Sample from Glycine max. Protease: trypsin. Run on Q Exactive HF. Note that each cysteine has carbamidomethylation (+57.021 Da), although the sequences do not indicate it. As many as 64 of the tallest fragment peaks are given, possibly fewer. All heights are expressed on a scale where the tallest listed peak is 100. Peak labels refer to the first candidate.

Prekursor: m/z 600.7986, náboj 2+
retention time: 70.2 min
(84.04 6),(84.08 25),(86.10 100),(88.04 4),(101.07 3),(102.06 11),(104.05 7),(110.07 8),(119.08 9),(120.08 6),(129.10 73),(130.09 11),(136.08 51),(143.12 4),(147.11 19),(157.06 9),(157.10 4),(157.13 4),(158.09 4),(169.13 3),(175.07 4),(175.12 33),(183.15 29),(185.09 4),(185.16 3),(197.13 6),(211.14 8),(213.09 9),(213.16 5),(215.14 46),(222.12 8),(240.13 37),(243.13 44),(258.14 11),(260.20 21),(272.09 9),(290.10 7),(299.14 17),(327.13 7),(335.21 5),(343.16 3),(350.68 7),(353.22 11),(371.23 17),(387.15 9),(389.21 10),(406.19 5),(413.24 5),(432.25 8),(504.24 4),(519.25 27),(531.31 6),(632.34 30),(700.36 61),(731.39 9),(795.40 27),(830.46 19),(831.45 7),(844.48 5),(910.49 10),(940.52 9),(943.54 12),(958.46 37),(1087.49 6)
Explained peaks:
175.12: y1
519.25: y4
632.34: y5
795.40: y6
958.46: y7
243.13: b2
406.19: b3
158.09: y1-NH3
215.14: a2
299.14: int. YY-CO
327.13: int. YY
84.04: immonium E-H2O
86.10: immonium L/I
101.07: immonium Q
102.06: immonium E
136.08: immonium Y
Rank 1: LEYYLSQER
ID confidence: firm
PTMs: none
Chemical formula: C54H81N13O18
Precursor error: +0.3 ppm
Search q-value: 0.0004